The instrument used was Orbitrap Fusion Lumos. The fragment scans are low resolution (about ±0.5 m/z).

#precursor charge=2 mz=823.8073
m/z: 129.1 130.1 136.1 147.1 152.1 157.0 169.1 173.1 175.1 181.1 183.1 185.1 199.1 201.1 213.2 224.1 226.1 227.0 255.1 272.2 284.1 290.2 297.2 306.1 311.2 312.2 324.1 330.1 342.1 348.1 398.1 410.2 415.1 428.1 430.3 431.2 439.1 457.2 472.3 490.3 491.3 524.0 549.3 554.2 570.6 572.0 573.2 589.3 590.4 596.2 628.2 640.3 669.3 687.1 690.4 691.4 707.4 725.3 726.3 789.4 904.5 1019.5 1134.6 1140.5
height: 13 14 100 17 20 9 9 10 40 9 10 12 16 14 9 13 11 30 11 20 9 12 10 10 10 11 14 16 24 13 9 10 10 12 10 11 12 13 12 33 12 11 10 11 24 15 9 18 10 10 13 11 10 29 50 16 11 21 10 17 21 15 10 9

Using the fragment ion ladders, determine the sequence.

A neutral mass of 1645.600 Da follows from the precursor at m/z 823.8073 with charge 2+.

From a start of water plus a proton (19.018), the y ions read from the C-terminal end:
y1 175.1: +156.1 = R
y2 290.2: +115.1 = D
y4 490.3: +200.1 = a gap, perhaps A + E, or C + P, or L/I + S, or T + V
y5 589.3: +99.0 = V
y6 690.4: +101.1 = T
y7 789.4: +99.0 = V
y8 904.5: +115.1 = D
y9 1019.5: +115.0 = D
y10 1134.6: +115.1 = D
MH+ minus the last y ion: 512.0 = a stretch that the mass alone does not identify

From a start of one proton (1.007), the b ions read from the N-terminal end:
b 398.1: +397.1 = a stretch that the mass alone does not identify
b 628.2: +230.1 = a gap, perhaps D + D, or E + T, or M + V

Across the two ladders, b 398.1 to the complement of y 1134.6: 114.9 = D

These steps get as far as <397.1>DDDDVTV<200.1>DR, leaving the gaps open.

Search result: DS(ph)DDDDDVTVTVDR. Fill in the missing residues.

Gap 397.1 -> DS(ph)D (397.052)
Gap 200.1 -> TV (200.116)
Total: 1645.599 Da calculated, 1645.600 Da from the precursor.

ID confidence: 0.99
Interpreted peaks: {"y6": 690.4, "y1": 175.1, "y4": 490.3, "y8": 904.5, "y2-H2O": 272.2, "y5": 589.3, "y7": 789.4, "y6 M+1": 691.4, "y9": 1019.5, "b5": 628.2, "y4 M+1": 491.3, "b2-H3PO4": 185.1, "y2": 290.2, "a2": 255.1, "y10": 1134.6, "b4-H3PO4": 415.1, "b3": 398.1}